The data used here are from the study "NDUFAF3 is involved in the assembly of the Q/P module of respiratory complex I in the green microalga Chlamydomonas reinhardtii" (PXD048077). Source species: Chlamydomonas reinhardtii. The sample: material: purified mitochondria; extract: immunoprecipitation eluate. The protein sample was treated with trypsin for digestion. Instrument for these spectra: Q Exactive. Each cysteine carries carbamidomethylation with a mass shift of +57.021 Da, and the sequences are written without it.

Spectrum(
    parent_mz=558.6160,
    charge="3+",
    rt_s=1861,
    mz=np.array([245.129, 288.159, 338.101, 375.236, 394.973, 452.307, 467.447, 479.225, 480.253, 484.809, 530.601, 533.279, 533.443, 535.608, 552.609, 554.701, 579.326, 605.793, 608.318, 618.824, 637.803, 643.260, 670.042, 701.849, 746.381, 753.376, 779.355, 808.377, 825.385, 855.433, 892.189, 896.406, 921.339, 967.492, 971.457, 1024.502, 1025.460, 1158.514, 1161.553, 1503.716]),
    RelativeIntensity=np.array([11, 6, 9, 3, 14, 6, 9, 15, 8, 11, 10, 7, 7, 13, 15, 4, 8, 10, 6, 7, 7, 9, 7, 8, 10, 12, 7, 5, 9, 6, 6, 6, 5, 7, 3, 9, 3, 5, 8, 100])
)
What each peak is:
533.279  y4
552.609  precursor-H2O^3
637.803  y10^2
701.849  y11^2
896.406  y7
1161.553  y9
1503.716  y12
Best candidate: AVTQLHQTFDWAEK
ID confidence: 90%
Molecular formula: C76H112N20O23 | Monoisotopic mass: 1672.8209 Da | Mass error: +3.1 ppm | Matched intensity: 37% | Bond coverage: 6 of 13 | Protein's organism: Chlamydomonas reinhardtii | Observed mass: 1672.826 Da | Order not fixed by the main ion series: A1-V2, H6-Q7, T8-D10, W11-K14